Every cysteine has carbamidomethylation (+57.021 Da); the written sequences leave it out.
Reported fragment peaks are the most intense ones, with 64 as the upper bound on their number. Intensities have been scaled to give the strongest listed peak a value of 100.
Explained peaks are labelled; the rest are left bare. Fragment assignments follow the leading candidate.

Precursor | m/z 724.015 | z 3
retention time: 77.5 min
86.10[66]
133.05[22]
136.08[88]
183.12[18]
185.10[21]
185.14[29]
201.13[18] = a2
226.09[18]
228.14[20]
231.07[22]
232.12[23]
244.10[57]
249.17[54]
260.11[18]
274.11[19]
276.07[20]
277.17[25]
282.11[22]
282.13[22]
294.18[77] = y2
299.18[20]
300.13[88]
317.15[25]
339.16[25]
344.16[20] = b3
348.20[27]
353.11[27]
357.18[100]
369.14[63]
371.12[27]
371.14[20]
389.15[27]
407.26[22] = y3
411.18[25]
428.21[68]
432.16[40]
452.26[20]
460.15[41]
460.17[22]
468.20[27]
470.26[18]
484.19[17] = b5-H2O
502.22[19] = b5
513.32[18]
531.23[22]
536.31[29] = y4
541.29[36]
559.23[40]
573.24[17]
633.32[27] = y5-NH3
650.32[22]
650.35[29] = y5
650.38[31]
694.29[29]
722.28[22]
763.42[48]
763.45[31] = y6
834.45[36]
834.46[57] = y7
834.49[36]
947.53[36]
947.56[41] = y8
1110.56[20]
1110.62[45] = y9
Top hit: IDDGTPSDCVYLAINELFK
Estimated confidence: near certain
Mods: only the fixed ones
Chemical formula: C96H148N22O33S
Organism: Helicobacter pylori

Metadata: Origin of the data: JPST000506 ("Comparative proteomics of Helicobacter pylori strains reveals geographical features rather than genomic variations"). Sample details: organism: Helicobacter pylori. Cleaved with trypsin.